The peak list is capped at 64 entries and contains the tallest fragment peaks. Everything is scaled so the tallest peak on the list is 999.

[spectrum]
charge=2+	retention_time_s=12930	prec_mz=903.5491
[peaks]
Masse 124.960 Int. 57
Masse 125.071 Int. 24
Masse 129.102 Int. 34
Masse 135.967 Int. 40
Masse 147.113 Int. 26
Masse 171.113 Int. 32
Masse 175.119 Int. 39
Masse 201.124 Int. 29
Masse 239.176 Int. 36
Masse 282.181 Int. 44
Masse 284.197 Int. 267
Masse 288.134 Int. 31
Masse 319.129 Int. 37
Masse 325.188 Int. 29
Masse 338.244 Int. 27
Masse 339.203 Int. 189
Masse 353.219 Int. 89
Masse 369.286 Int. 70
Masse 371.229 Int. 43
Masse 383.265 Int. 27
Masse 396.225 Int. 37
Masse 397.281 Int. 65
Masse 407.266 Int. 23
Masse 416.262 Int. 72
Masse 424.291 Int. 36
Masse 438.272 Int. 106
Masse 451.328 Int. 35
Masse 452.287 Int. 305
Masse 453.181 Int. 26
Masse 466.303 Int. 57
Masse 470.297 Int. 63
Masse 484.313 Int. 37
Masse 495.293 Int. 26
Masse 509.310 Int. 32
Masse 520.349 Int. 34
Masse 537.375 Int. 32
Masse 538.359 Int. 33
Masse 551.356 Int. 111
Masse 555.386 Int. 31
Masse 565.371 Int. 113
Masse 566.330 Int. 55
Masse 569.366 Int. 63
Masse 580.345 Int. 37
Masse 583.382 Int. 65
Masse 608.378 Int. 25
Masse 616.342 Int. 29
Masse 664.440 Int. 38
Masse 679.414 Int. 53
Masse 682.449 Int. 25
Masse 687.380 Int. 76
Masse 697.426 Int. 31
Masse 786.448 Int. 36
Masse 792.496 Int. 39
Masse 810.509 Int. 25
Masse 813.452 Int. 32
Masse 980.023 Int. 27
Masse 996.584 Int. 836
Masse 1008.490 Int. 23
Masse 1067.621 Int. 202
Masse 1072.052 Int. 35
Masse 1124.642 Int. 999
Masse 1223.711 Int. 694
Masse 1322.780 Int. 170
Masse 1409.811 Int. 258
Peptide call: LGLLSVVGAPLVAAEGALR - 0.99
Formula: C82H144N22O23
Precursor mass error: +3.4 ppm
Bonds covered: 13 of 18
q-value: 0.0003
Protein match: Short stop, isoform H (shot, A1Z9J3)
Organism: Drosophila melanogaster
Order not shown by the fragments: L1-G2, P10-L11, A14-E15, G16-L18
Explained peaks:
ion	m/z
y12	1124.642
y10	996.584
y13	1223.711
int PLVAA	452.287
b3	284.197
y15	1409.811
y11	1067.621
int GAPL	339.203
y14	1322.780
b6-H2O	565.371
y7	687.380
y4	416.262
a4	369.286
b6	583.382
b4	397.281
b5-H2O	466.303
int APL	282.181
int GLLS	371.229
y1	175.119
b9-H2O	792.496
b7-H2O	664.440
b5	484.313
y8	786.448
b2	171.113
a6	555.386
y6	616.342
int VGAP	325.188
int LS	201.124
b7	682.449
b9	810.509

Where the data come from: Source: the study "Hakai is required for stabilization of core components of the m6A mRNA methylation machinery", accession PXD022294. Sample species: Drosophila melanogaster. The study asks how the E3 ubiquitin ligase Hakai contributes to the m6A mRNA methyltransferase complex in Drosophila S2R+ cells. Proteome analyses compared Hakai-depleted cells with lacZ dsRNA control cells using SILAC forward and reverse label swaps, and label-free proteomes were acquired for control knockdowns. Experimental condition: strain: S2R+; material: cells; genotype: control knockdown (lacZ dsRNA). enzyme=trypsin. The measurements used Q Exactive Plus as the mass spectrometer and HCD for fragmentation.